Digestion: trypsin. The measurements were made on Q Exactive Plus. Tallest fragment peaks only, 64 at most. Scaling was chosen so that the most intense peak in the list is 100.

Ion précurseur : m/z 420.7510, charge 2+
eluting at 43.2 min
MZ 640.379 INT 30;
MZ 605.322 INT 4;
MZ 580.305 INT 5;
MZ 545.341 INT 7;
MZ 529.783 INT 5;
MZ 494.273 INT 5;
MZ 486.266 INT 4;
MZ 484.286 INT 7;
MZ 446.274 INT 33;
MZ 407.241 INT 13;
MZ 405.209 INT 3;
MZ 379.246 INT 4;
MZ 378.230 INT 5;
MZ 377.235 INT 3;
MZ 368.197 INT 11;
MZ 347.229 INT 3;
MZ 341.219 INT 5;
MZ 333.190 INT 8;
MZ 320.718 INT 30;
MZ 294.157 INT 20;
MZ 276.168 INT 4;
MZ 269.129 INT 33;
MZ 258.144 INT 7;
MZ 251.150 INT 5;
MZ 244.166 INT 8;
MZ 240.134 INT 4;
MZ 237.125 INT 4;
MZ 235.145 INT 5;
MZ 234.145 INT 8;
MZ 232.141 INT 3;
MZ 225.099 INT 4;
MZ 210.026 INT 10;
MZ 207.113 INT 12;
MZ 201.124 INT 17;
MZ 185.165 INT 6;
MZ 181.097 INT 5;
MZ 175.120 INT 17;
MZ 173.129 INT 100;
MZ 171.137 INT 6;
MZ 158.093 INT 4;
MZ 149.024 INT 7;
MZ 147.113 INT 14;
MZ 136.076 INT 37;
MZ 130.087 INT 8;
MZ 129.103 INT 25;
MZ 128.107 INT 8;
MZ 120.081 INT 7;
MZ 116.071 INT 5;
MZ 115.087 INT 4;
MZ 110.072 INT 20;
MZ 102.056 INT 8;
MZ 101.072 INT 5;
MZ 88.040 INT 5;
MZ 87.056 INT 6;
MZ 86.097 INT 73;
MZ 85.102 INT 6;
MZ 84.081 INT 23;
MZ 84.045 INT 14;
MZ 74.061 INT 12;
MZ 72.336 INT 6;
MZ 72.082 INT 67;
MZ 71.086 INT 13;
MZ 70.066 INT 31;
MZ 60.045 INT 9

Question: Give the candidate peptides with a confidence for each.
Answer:
  SLGVHISK (0.99)

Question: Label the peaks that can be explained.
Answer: 60.045 a1 | 72.082 imm(V) | 84.081 imm(K-NH3) | 86.097 imm(L/I) | 110.072 imm(H) | 129.103 y1-H2O | 130.087 y1-NH3 | 147.113 y1 | 173.129 a2 | 201.124 b2 | 234.145 y2 | 240.134 b3-H2O | 251.150 internal HI | 258.144 b3 | 294.157 internal GVH | 347.229 y3 | 377.235 y7^2+ | 407.241 internal LGVH | 484.286 y4 | 494.273 b5 | 640.379 y6

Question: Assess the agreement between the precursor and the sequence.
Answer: With a calculated m/z of 420.7505, the error comes to +1.1 ppm.

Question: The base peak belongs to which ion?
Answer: The ion a2 gives the peak at m/z 173.129; it corresponds to the first 2 residues (SL), charge 1+, minus CO.

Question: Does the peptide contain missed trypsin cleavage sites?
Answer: No site was missed.

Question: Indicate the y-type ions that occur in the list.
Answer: y1, y2, y3, y4, y6 and y7.